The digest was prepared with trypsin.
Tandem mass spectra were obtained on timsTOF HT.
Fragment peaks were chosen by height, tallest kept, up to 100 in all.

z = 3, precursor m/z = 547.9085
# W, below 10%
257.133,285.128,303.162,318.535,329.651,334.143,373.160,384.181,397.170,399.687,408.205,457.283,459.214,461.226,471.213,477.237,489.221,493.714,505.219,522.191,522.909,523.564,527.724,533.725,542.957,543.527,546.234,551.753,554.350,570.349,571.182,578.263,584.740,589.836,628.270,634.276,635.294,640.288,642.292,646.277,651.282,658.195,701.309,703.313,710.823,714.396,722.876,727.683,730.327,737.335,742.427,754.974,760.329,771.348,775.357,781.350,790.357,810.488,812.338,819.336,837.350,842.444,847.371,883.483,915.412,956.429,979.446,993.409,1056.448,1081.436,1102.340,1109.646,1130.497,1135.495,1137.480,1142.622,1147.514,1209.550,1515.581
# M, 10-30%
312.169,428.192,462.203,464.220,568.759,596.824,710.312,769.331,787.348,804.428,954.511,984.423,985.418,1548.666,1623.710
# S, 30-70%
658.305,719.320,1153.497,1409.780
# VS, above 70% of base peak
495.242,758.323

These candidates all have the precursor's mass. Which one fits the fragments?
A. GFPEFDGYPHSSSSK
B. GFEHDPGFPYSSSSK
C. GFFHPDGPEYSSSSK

C: GFFHPDGPEYSSSSK. b and y ions matched in the spectrum: 4 for A, 7 for B and 14 for C.

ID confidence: 99%
Interpreted peaks: 758.32 b7; 495.24 y5; 658.31 y6; 1153.50 y11; 719.32 y13 2+; 710.31 y13-H2O 2+; 462.20 y9-H2O 2+; 984.42 b9; 769.33 y7-H2O; 787.35 y7; 428.19 b8 2+; 329.65 y6 2+; 461.23 a4; 408.21 y4; 701.31 b6; 956.43 a9; 303.16 y3-H2O; 489.22 b4; 471.21 y9 2+; 730.33 a7; 640.29 y6-H2O; 1135.50 y11-H2O; 477.24 y5-H2O; 1056.45 y10